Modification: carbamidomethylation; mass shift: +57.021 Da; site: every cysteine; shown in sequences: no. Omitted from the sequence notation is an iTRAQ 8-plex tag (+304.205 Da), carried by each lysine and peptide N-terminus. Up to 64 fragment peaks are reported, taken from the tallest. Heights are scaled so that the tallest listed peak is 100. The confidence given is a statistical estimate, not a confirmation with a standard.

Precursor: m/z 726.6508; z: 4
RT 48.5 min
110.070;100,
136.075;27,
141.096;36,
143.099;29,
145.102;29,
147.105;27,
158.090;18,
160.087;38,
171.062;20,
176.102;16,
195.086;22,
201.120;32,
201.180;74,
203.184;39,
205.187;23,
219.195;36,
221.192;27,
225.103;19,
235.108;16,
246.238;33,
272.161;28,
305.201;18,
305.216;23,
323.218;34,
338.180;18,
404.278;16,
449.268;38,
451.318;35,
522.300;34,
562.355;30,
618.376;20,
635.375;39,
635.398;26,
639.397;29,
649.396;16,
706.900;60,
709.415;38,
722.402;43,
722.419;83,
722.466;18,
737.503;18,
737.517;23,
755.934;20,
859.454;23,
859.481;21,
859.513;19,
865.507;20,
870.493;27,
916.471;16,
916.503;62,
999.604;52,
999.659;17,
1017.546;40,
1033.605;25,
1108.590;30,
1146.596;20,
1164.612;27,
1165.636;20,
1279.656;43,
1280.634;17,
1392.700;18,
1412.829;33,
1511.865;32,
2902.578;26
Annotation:
338.180,y2 +YR
522.300,y4 +AL
635.398,y5 +L
722.419,y6 +S
859.481,y7 +H
916.503,y8 +G
1017.546,y9 +T
1164.612,y10 +F
1279.656,y11 +D
1392.700,y12 +I
737.517,b1 +K
999.604,b3 +FD
649.396,b6++ +LGQ
706.900,b7++ +D
1511.865,b8 +V
870.493,b10++ +ID
158.090,y1-NH3
1146.596,y10-H2O
722.402,precursor-NH3++++
195.086,GH internal
272.161,SLA internal
110.070,immonium H
136.075,immonium Y
Peptide candidates: {"KFDLGQDVIDFTGHSLALYR": "99%"}
Monoisotopic mass: 2902.5803 Da
Error: -2.1 ppm
Intensity explained: 43%
Bonds covered: 14 of 19
Source protein: Rab GDP dissociation inhibitor beta (Gdi2, Q61598)
Location: 174-193
Species: Mus musculus

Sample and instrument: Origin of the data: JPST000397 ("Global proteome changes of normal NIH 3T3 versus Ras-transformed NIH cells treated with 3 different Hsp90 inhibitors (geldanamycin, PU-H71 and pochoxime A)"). This sample is of Mus musculus origin. The sample: material: cultured fibroblast cells; time: 24 h treatment; medium: DMEM with 10% fetal bovine serum; mixed in run: normal NIH-3T3 and Ras-transformed NIH-3T3 cells treated with vehicle (DMSO), geldanamycin, PU-H71 or pochoxime A. Cleaved with trypsin. Instrument | TripleTOF 5600.